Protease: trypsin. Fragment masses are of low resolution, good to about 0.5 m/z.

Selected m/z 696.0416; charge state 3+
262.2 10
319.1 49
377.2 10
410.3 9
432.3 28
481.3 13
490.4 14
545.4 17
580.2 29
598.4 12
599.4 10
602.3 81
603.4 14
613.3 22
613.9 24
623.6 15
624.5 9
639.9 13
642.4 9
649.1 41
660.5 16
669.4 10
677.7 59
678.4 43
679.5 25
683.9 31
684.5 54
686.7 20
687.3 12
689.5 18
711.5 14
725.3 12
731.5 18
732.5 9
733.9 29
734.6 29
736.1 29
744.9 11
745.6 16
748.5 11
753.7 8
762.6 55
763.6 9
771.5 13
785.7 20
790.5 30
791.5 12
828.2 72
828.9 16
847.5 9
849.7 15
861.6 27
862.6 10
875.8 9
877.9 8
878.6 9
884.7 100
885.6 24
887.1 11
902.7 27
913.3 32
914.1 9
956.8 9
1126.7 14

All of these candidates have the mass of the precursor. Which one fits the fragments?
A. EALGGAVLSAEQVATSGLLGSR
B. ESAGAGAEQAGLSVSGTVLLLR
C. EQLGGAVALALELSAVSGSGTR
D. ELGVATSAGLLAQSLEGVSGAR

Answer: A

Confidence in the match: 99%
Marked peaks: {"262.2": "y2", "319.1": "y3", "410.3": "b5-H2O", "432.3": "y4", "545.4": "y5", "598.4": "b7", "602.3": "y6", "603.4": "y6 iso1", "613.3": "b13++", "649.1": "b14++", "689.5": "y7", "711.5": "b8", "744.9": "y15++", "762.6": "b17-H2O++", "771.5": "b17++", "790.5": "y8", "791.5": "y8 iso1", "828.2": "b18++", "861.6": "y9", "862.6": "y9 iso1", "884.7": "b19++", "887.1": "y19++", "913.3": "b20++", "956.8": "b21++", "1126.7": "b12"}